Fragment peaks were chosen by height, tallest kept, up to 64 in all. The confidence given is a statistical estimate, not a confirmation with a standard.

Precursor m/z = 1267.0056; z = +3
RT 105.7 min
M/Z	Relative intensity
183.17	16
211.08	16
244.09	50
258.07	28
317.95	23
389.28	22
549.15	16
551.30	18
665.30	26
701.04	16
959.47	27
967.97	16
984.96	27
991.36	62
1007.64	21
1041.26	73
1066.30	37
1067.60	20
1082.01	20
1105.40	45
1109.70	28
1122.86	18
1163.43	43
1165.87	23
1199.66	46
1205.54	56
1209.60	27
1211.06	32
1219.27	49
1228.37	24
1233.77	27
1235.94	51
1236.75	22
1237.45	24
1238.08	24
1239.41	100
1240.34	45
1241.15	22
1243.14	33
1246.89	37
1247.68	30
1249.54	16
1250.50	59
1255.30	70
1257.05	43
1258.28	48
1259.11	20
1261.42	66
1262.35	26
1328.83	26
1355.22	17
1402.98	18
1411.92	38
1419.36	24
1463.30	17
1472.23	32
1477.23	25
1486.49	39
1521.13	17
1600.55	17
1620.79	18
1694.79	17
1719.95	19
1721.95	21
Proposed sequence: DAMVALGGDPQKINPLVPVDLVIDHSVIVDEFGTPK (possible, 45%)
Observed mass: 3797.995 Da
Interpreted peaks: 244.09 y2+, 317.95 b3+, 389.28 a4+, 549.15 y5+, 1235.94 b24++, 1261.42 precursor-H2O+++, 1328.83 y12+, 1620.79 b16+, 1719.95 b17+

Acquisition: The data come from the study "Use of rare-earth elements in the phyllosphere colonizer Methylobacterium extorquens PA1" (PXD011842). Source organism: Methylorubrum extorquens PA1. Experimental condition: strain: PA1; material: bacterial cells; setting: in planta (Arabidopsis thaliana phyllosphere). The proteins were cleaved with trypsin. Instrument: Orbitrap Fusion (fragmentation by HCD). Fragment masses are of low resolution, good to about 0.5 m/z.